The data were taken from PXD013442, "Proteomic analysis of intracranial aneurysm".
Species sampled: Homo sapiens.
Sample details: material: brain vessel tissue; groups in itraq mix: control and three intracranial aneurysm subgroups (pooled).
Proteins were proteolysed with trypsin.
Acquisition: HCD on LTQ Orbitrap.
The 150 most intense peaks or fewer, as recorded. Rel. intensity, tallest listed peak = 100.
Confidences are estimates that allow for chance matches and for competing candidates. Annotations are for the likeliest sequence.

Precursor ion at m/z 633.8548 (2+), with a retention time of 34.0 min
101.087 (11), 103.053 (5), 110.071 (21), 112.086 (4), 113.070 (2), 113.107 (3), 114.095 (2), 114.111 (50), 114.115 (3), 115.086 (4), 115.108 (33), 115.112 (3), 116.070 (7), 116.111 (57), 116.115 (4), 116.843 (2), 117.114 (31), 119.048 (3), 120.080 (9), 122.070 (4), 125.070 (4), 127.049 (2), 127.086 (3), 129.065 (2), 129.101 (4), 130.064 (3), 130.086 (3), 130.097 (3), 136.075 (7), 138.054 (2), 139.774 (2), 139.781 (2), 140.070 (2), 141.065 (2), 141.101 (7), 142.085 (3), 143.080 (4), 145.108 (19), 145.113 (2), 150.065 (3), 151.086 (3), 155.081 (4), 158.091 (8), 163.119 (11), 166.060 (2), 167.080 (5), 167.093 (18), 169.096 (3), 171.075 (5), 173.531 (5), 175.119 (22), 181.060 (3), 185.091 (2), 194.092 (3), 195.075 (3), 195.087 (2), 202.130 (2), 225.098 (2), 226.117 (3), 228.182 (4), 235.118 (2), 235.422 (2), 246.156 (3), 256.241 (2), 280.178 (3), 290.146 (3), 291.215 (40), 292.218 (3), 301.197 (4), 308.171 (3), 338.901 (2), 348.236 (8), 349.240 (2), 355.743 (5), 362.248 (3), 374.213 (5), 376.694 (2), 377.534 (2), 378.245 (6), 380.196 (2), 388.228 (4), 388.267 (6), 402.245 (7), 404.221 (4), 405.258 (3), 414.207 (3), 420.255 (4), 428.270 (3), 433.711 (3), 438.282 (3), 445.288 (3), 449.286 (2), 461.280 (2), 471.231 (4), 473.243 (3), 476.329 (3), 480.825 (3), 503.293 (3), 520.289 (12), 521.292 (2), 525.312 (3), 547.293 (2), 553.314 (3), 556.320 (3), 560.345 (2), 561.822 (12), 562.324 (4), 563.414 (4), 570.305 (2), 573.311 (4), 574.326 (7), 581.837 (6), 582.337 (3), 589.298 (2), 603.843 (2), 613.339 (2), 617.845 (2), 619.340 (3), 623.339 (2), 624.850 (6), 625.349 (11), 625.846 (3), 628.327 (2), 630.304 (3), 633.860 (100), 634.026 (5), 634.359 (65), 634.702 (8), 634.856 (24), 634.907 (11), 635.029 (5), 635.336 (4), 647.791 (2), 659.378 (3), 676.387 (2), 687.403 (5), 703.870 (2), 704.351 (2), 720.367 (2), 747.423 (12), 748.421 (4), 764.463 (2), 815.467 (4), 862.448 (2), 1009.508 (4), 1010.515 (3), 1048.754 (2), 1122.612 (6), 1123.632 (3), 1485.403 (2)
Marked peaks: 175.119 (y1+ +R) | 290.146 (y2+ +D) | 676.387 (y4+ +NK[iTRAQ4plex]) | 747.423 (y5+ +A) | 374.213 (y5++) | 862.448 (y6+ +D) | 1009.508 (y7+ +F) | 405.258 (b2+ +[iTRAQ4plex]-LF) | 520.289 (b3+ +D) | 158.091 (y1-NH3+) | 573.311 (b4-H2O+) | 624.850 (precursor-H2O++) | 625.349 (precursor-NH3++) | 112.086 (Imm-R-NH3) | 120.080 (Imm-F) | 145.108 (cleaved tag) | 114.111 (reporter) | 114.115 (reporter) | 115.108 (reporter) | 115.112 (reporter) | 116.111 (reporter) | 116.115 (reporter) | 117.114 (reporter) | 521.292 (b3+ iso1) | 625.846 (precursor-NH3++ iso1) | 748.421 (y5+ iso1) | 1010.515 (y7+ iso1)
Proposed peptides:
- [iTRAQ4plex]-LFDANK[iTRAQ4plex]DR	98%
Modified residues: an iTRAQ 4-plex tag on the N-terminus and an iTRAQ 4-plex tag on K6
Chemical formula: C50[13C]6H91N15[15N]2O16
Monoisotopic mass: 1265.6972 Da
Error: -1.7 ppm
Explained intensity: 32%
Backbone bonds with an ion: 6 of 7
Protein match: Glucose-6-phosphate isomerase (GPI, P06744)
Location: 29-36
Protein's organism: Homo sapiens
Precursor neutral mass: 1265.695 Da